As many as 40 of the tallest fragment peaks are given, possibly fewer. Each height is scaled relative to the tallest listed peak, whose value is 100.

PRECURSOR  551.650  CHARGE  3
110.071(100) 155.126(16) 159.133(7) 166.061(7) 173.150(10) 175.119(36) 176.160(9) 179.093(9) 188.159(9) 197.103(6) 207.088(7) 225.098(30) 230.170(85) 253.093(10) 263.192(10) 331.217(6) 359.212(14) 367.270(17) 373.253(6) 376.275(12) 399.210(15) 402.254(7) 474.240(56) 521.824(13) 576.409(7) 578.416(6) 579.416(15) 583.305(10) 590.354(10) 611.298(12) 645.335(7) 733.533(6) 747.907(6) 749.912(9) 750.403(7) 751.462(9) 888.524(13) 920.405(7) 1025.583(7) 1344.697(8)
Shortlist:
* [+229.1629]-EDHHGDK[+229.1629]K[+229.1629], 0.98
PTMs: a TMT 6/10/11-plex tag on the N-terminus, a TMT 6/10/11-plex tag on K7 and a TMT 6/10/11-plex tag on K8
Calculated mass: 1651.9251 Da
Share of listed intensity explained: 61%
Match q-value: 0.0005
Protein match: Dehydrin DHN1 (DHN1, P28639)
Location: 114-121
Species: Pisum sativum
Neutral mass: 1651.928 Da
Order not shown by the fragments: H4-D6
Peak identities:
110.071	imm(H)
225.098	internal DH-CO
230.170	tag ion
253.093	internal DH
331.217	a(1)
359.212	b(1)
367.270	y(2)++
376.275	y(1)
474.240	b(2)
521.824	y(5)++
583.305	a(3)
590.354	y(6)++
611.298	b(3)
733.533	y(2)
920.405	b(6)

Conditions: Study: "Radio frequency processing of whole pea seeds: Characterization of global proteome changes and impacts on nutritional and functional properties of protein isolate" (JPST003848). organism=Lathyrus oleraceus subsp. oleraceus. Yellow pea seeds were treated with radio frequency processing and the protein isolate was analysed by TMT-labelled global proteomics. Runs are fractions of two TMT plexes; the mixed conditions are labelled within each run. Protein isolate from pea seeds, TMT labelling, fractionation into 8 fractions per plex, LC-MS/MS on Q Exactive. Enzyme: trypsin. Fragment spectra were generated by HCD and measured on Q Exactive.